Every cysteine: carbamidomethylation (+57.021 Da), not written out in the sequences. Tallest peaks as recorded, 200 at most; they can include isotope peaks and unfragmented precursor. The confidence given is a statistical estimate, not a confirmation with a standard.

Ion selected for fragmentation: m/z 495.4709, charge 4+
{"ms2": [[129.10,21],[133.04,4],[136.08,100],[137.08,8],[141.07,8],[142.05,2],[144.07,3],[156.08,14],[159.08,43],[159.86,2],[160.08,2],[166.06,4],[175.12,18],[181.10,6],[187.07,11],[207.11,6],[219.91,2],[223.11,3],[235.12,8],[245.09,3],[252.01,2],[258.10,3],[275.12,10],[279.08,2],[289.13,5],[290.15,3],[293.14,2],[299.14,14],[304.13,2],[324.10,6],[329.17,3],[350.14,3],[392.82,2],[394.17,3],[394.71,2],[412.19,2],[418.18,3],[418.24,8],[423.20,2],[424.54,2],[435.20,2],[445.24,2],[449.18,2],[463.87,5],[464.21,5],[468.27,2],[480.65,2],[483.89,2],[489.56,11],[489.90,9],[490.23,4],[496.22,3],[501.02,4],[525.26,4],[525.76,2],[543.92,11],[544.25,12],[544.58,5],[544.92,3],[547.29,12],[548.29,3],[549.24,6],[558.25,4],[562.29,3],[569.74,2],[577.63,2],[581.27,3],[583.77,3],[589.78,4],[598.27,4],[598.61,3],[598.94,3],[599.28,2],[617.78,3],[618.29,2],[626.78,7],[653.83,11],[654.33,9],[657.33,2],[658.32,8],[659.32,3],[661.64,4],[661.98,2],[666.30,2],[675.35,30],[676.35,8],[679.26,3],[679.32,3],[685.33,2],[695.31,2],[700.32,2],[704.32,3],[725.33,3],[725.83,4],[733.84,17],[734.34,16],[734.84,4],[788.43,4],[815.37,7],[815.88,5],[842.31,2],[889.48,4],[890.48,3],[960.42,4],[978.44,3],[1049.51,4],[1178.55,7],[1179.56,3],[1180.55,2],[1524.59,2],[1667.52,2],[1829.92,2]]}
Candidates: {"DAYYCKECTIQEKDR": "99%"}
Mods: only the fixed ones
Matched intensity: 67%
Labelled peaks:
- 133.04: immonium C(cam)
- 136.08: immonium Y
- 137.08: immonium Y 13C
- 159.08: a2
- 160.08: a2 13C
- 175.12: y1
- 187.07: b2
- 289.13: internal-CK
- 290.15: y2
- 324.10: internal-YC
- 329.17: y5-H2O^2
- 350.14: b3
- 394.71: y6^2
- 418.18: internal-CKE
- 418.24: y3
- 445.24: y7^2
- 489.56: y11^3
- 489.90: y11^3 13C
- 490.23: y11^3 13C2
- 525.26: y8^2
- 525.76: y8^2 13C
- 543.92: y12^3
- 544.25: y12^3 13C
- 544.58: y12^3 13C2
- 544.92: y12^3 13C3
- 547.29: y4
- 548.29: y4 13C
- 581.27: y9-NH3^2
- 589.78: y9^2
- 598.27: y13^3
- 598.61: y13^3 13C
- 598.94: y13^3 13C2
- 599.28: y13^3 13C3
- 653.83: y10^2
- 654.33: y10^2 13C
- 657.33: y5-H2O
- 658.32: y5-NH3
- 659.32: y5-NH3 13C
- 675.35: y5
- 676.35: y5 13C
- 725.33: y11-NH3^2
- 733.84: y11^2
- 734.34: y11^2 13C
- 734.84: y11^2 13C2
- 788.43: y6
- 815.37: y12^2
- 815.88: y12^2 13C
- 889.48: y7
- 890.48: y7 13C
- 1049.51: y8
- 1178.55: y9
- 1179.56: y9 13C

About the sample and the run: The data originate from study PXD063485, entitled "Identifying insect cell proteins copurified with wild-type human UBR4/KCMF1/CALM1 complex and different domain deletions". The origin of the sample is Trichoplusia ni. Sample details: strain: High Five cells; material: purified recombinant human UBR4/KCMF1/CALM1 complex with copurified insect proteins; extract: HisTrap affinity and size-exclusion purification. Digestion enzyme: Asp-N. Setup: Orbitrap Exploris 480, HCD.